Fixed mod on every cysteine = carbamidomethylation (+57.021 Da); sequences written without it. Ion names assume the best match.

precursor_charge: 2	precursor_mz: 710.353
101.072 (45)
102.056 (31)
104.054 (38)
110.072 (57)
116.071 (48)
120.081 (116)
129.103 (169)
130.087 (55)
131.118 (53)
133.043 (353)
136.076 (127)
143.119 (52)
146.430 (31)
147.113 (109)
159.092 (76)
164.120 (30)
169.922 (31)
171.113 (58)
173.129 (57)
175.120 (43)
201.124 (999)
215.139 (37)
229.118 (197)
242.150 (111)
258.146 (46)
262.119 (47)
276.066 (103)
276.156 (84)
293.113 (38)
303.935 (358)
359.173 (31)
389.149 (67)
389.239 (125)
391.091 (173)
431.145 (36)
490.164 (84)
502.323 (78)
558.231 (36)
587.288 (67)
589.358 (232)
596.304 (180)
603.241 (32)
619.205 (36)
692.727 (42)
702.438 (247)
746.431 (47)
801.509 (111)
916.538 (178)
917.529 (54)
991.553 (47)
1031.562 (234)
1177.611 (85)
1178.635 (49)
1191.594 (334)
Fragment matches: 102.06 Imm-E | 129.10 y1-H2O | 130.09 y1-NH3 | 133.04 Imm-C(cam) | 147.11 y1 | 201.12 a2 | 229.12 b2 | 258.15 y2-H2O | 276.07 int(CN(deam)) | 276.16 y2 | 389.15 b3 | 389.24 y3 | 391.09 int(CN(deam)D) | 490.16 int(CN(deam)DV) | 502.32 y4 | 589.36 y5 | 596.30 y10++ | 619.21 b5 | 702.44 y6 | 801.51 y7 | 916.54 y8 | 1031.56 y9 | 1191.59 y10
Top hit: DICN(deam)DVLSLLEK (99%)
Modifications: deamidation on N4
Bond coverage: 10 of 11
Source protein: 14-3-3 protein zeta/delta (Ywhaz, P63101)
Residues whose order the peaks leave open: D1-I2

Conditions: The sample was sourced from Mus musculus. Conditions of this sample: genotype: wild type; health: healthy. Digested with trypsin. Peptides were fragmented with HCD and the spectra were recorded on Q Exactive HF-X.